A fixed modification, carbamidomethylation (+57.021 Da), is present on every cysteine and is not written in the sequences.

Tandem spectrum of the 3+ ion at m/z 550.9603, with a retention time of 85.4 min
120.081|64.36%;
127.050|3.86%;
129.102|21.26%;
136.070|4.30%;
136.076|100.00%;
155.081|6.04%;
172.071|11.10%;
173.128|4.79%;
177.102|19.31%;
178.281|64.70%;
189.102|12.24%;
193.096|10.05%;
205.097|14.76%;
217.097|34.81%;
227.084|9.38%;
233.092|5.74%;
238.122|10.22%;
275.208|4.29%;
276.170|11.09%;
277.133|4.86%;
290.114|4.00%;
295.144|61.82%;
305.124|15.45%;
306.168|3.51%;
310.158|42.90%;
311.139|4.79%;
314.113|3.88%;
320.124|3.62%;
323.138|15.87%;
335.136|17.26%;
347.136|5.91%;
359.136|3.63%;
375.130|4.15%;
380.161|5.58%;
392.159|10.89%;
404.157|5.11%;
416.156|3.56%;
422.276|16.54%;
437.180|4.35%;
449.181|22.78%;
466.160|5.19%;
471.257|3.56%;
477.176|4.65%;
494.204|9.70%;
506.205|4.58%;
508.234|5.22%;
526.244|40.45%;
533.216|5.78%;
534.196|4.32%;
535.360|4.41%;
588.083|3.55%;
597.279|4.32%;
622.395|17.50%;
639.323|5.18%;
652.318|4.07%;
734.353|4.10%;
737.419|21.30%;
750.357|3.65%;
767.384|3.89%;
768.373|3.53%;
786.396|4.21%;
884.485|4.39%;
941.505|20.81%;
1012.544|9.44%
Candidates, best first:
1. GNK[+226.0776]IAGFDSIFKK (90%)
PTMs: biotinylation on K3; Chemical formula: C76H119N19O20S; Precursor error: -0.5 ppm; Protein: Mediator of RNA polymerase II transcription subunit 12 (Med12, A2AGH6); Protein positions: 1663-1675; Protein's organism: Mus musculus; Order taken from the database: G1-N2
Ion assignments:
275.208: y2
422.276: y3
535.360: y4
622.395: y5
737.419: y6
884.485: y7
941.505: y8
471.257: y8++
1012.544: y9
172.071: b2
526.244: b3
639.323: b4
767.384: b6
129.102: y1-H2O
508.234: b3-H2O
750.357: b6-NH3
320.124: internal-GFD
120.081: immonium F

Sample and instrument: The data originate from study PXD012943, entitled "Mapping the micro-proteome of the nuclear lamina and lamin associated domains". Material from Mus musculus was analysed. Protease used: trypsin. Mass spectrometer: LTQ Orbitrap. Fragmentation method: HCD.